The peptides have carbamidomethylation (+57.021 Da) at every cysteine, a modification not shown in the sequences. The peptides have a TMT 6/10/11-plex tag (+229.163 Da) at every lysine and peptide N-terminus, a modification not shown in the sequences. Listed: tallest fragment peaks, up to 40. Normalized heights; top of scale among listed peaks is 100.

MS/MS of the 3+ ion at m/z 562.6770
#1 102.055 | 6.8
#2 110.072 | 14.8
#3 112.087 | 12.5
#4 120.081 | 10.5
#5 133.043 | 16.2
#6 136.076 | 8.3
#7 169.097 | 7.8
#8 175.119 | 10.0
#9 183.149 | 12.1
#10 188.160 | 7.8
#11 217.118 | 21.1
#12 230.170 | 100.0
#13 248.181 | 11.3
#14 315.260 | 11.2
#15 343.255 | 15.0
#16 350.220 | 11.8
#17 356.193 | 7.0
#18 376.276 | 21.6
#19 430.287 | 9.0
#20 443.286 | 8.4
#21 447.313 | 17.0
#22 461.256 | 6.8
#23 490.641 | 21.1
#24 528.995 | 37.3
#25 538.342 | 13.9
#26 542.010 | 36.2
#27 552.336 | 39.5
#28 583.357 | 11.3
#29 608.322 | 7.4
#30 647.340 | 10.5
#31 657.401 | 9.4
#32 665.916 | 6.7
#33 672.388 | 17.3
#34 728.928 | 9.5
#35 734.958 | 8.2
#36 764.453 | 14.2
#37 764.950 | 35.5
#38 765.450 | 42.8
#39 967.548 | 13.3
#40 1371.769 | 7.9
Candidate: LSCGVKPIRPT
Est. probability: 0.99
PTMs: only the fixed ones
Chemical formula: C69[13C]8H134N18[15N]2O19S
Calculated mass: 1685.0064 Da
Precursor error: +1.6 ppm
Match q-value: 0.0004
Taxon: Felis catus
Termini: one end was not made by the enzyme
Ions assigned: 102.055 y1-H2O, 112.087 Imm-R-NH3, 133.043 Imm-C(cam), 217.118 y2, 230.170 cleaved tag, 315.260 a1, 343.255 b1, 356.193 y3-NH3, 430.287 b2, 552.336 b6++, 583.357 y5, 647.340 b4, 657.401 b8++, 672.388 y10++

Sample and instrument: Derived from Felis catus. The study looks for serum protein biomarkers of feline primary cardiomyopathy with congestive heart failure. Serum from cats with cardiomyopathy and congestive heart failure, cats with asymptomatic cardiomyopathy and healthy cats was compared by TMT-based quantitative proteomics. Each run is a TMT sixplex pool of five samples plus a pooled internal standard. Experimental condition: material: serum. For digestion, trypsin was used. Acquisition instrument: Q Exactive.